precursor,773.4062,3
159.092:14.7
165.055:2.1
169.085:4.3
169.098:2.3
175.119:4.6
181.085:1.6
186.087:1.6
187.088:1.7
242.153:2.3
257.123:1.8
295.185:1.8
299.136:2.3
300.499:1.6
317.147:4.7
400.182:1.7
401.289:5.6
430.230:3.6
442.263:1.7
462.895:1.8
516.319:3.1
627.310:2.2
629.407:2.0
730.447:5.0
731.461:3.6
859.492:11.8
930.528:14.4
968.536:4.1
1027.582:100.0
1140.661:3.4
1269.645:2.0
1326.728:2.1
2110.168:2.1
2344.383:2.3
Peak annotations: 159.092 (imm. W); 169.098 (internal PA); 175.119 (y1); 186.087 (internal GQ); 242.153 (internal QI); 299.136 (b3-H2O); 317.147 (b3); 400.182 (internal GQDV); 401.289 (y3); 430.230 (b4); 516.319 (y4); 730.447 (y6); 859.492 (y7); 930.528 (y8); 1027.582 (y9); 1140.661 (y10)
Peptide: STQIYGQDVWLPAETLDLIR 0.99
Molecular formula: C105H164N26O33
Precursor error: +0.6 ppm
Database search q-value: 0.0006
Protein: Isocitrate dehydrogenase [NADP] (icd, A0A7H8UIH3)
Neutral mass: 2317.197 Da
Order not fixed by the main ion series: S1-Q3, Y5-W10, T15-L16

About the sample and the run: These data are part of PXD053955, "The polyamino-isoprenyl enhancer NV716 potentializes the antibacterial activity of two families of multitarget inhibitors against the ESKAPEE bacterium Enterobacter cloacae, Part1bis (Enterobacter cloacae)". Sample source (organism): Enterobacter cloacae. Experimental condition: strain: ATCC 23355; material: cell lysate; extract: streptavidin enrichment of click-labelled proteins. Peptides were generated by digestion with trypsin. Data acquired on Q Exactive Plus. Fragment m/z values are singly charged equivalents where a charge could be assigned, and as recorded otherwise.